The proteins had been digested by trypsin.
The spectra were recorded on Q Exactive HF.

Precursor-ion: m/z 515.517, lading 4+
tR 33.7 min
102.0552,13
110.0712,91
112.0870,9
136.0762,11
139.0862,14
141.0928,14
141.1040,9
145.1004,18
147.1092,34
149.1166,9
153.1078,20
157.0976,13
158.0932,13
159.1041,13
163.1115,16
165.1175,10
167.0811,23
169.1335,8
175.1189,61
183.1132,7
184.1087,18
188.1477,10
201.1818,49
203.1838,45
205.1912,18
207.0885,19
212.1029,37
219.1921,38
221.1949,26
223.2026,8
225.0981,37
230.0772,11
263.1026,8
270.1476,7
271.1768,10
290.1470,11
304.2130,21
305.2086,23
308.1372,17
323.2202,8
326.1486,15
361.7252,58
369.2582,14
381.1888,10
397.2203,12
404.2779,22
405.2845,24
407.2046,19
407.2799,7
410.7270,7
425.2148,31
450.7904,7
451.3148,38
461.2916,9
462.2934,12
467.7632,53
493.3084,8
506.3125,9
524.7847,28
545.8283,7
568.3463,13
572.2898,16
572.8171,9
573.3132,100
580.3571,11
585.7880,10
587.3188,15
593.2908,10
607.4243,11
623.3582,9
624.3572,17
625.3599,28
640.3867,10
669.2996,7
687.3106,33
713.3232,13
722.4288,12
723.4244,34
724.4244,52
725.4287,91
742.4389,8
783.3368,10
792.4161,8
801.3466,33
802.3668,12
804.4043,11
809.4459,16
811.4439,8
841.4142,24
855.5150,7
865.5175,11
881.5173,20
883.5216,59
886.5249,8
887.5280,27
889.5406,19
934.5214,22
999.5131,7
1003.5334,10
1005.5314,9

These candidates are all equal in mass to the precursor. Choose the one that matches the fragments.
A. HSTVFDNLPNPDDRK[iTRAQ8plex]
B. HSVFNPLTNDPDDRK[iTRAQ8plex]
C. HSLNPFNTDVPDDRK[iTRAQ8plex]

A
Per candidate, the matched b and y ions number 15 for A, 8 for B and 9 for C.

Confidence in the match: 0.99
What each peak is: immonium H at 110.0712 | immonium R-NH3 at 112.0870 | b2-H2O at 207.0885 | b2 at 225.0981 | y2++ at 304.2130 | b3-H2O at 308.1372 | b3 at 326.1486 | y3++ at 361.7252 | a4 at 397.2203 | b4-H2O at 407.2046 | y4-NH3++ at 410.7270 | b4 at 425.2148 | y1 at 451.3148 | y5++ at 467.7632 | y6++ at 524.7847 | b5 at 572.2898 | y7++ at 573.3132 | y2 at 607.4243 | b12++ at 669.2996 | b6 at 687.3106 | b7-H2O at 783.3368 | b7 at 801.3466 | y5 at 934.5214